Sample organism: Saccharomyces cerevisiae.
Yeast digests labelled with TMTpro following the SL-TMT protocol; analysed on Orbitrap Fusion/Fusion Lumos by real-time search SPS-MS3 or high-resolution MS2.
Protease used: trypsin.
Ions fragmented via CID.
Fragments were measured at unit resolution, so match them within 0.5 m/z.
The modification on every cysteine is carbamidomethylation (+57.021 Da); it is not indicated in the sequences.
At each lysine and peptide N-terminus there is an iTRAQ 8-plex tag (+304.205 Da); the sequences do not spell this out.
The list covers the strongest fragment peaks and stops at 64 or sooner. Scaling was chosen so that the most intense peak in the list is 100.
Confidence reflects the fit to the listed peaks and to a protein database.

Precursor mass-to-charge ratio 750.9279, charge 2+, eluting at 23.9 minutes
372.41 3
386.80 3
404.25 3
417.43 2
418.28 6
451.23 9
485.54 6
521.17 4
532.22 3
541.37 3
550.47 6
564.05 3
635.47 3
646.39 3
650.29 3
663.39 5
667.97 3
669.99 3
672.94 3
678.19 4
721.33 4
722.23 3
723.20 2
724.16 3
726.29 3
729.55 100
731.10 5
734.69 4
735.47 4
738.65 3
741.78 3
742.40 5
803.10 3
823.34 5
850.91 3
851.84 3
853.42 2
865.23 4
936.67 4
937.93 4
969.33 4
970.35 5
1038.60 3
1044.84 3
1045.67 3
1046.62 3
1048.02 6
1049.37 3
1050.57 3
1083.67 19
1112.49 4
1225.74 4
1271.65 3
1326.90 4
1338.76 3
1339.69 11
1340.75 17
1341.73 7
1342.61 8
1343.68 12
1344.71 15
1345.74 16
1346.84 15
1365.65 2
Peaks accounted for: 1083.67 is y(9), 418.28 is b(1), 970.35 is b(5), 823.34 is b(4), 1225.74 is b(8), 1112.49 is b(7), 969.33 is y(8), 532.22 is b(2)
Possible sequences: {"LNYQFAAITR": 0.90}
PTMs: only the fixed ones
Molecular formula: C62[13C]7H109N18[15N]O18
Bond coverage: 6 of 9
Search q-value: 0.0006
Species: Saccharomyces cerevisiae
Order not shown by the fragments: Y3-Q4, T9-R10